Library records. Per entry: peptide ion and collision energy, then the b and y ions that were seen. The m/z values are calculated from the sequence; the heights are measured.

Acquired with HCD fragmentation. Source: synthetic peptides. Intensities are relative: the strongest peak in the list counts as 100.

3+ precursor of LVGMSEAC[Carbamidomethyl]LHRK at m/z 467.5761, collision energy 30
147.113: 3 [y1]
213.160: 12 [b2]
270.181: 3 [b3]
303.214: 7 [y2]
357.197: 2 [y5^2]
392.716: 5 [y6^2]
440.273: 9 [y3]
457.237: 4 [y7^2]
500.753: 25 [y8^2]
553.357: 6 [y4]
566.273: 9 [y9^2]
594.784: 100 [y10^2]
644.318: 21 [y11^2]
713.388: 12 [y5]
784.425: 16 [y6]
913.467: 6 [y7]
1000.499: 17 [y8]

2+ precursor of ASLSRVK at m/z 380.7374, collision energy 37
147.113: 11 [y1]
159.076: 16 [b2]
246.181: 5 [y2]
301.703: 8 [y5^2]
345.219: 4 [y6^2]
402.282: 8 [y3]
489.314: 100 [y4]
515.294: 5 [b5]
602.398: 51 [y5]
689.430: 35 [y6]

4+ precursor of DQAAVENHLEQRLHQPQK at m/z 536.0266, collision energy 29
147.113: 10 [y1]
244.093: 39 [b2]
315.130: 8 [b3]
372.224: 8 [y3]
471.928: 3 [y11^3]
500.283: 1 [y4]
509.943: 6 [y12^3]
517.796: 9 [y8^2]
552.957: 17 [y13^3]
582.318: 5 [y9^2]
585.980: 45 [y14^3]
590.627: 1 [b15^3]
609.659: 56 [y15^3]
633.338: 100 [y16^3]
637.342: 3 [y5]
638.860: 7 [y10^2]
665.665: 2 [b17^3]
707.389: 6 [y11^2]
764.411: 12 [y12^2]
821.408: 1 [b14^2]
828.932: 18 [y13^2]
878.466: 7 [y14^2]
885.438: 2 [b15^2]

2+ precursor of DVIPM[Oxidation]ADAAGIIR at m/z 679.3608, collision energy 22
215.103: 9 [b2]
328.187: 7 [b3]
515.771: 100 [y10^2]
572.313: 9 [y11^2]
1030.535: 20 [y10]

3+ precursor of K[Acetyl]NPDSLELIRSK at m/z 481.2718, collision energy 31
147.113: 20 [y1]
285.156: 41 [b2]
373.232: 3 [y6^2]
390.246: 16 [y3]
473.290: 6 [y8^2]
503.330: 42 [y4]
530.803: 5 [y9^2]
579.330: 100 [y10^2]
584.267: 12 [b5]
616.414: 55 [y5]
636.351: 18 [y11^2]
697.352: 4 [b6]
745.457: 63 [y6]
858.541: 11 [y7]
945.573: 30 [y8]
1060.600: 17 [y9]

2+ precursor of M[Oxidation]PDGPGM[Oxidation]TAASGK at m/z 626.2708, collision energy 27
147.113: 8 [y1]
204.134: 38 [y2]
245.095: 56 [b2]
291.166: 68 [y3]
360.122: 32 [b3]
362.203: 36 [y4]
417.144: 33 [b4]
418.203: 18 [y9^2]
433.241: 17 [y5]
446.713: 16 [y10^2]
504.227: 25 [y11^2]
534.288: 44 [y6]
552.753: 58 [y12^2]
571.218: 1 [b6]
681.324: 12 [y7]
718.253: 6 [b7]
738.345: 10 [y8]
819.301: 2 [b8]
835.398: 55 [y9]
890.338: 9 [b9]
892.419: 100 [y10]
961.375: 12 [b10]
1007.446: 61 [y11]
1048.407: 5 [b11]
1104.499: 19 [y12]

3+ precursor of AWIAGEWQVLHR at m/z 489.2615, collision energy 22
258.124: 31 [b2]
312.178: 3 [y2]
371.208: 5 [b3]
419.738: 2 [y6^2]
425.262: 3 [y3]
512.770: 15 [y8^2]
524.330: 2 [y4]
548.288: 47 [y9^2]
604.830: 100 [y10^2]
652.389: 1 [y5]
697.870: 4 [y11^2]
838.468: 2 [y6]
1024.532: 2 [y8]

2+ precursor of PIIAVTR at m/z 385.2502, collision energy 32
175.119: 22 [y1]
211.144: 25 [b2]
276.167: 4 [y2]
324.228: 2 [b3]
375.235: 7 [y3]
446.272: 38 [y4]
559.356: 100 [y5]
672.440: 32 [y6]